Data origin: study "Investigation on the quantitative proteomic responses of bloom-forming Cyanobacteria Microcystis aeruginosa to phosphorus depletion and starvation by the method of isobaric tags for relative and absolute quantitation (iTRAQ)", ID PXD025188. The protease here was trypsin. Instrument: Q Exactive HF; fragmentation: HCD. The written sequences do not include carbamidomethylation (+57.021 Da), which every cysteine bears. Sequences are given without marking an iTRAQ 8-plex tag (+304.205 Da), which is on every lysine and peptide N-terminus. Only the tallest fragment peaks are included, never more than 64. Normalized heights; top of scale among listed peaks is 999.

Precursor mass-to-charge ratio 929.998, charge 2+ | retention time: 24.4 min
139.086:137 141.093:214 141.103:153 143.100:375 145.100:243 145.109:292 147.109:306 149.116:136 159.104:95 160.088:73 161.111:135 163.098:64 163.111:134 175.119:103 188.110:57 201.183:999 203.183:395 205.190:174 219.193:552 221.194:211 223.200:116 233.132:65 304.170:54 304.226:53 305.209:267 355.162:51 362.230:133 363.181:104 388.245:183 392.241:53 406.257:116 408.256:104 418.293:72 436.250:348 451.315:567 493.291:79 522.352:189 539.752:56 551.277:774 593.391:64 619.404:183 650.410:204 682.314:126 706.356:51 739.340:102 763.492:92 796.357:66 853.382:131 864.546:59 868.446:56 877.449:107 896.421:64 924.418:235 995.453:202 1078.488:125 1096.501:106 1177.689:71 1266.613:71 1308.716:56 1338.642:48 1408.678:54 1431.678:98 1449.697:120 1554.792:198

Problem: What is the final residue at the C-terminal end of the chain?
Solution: Lysine, i.e. K.

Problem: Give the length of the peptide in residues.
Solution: Its length is 14 residues.

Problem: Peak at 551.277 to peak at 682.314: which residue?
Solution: It works out to 131.037, which fits methionine (M) (residue mass 131.040).

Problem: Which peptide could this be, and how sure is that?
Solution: MDMGGGAATLGAAK
Confidence: near certain

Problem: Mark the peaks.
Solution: {"305.209": "intact tag", "408.256": "a1", "436.250": "b1", "451.315": "y1", "522.352": "y2", "551.277": "b2", "593.391": "y3", "650.410": "y4", "682.314": "b3", "739.340": "b4", "763.492": "y5", "796.357": "b5", "853.382": "b6", "864.546": "y6", "896.421": "a7", "924.418": "b7", "995.453": "b8", "1078.488": "b9-H2O", "1096.501": "b9", "1266.613": "b11", "1308.716": "y12", "1408.678": "b13"}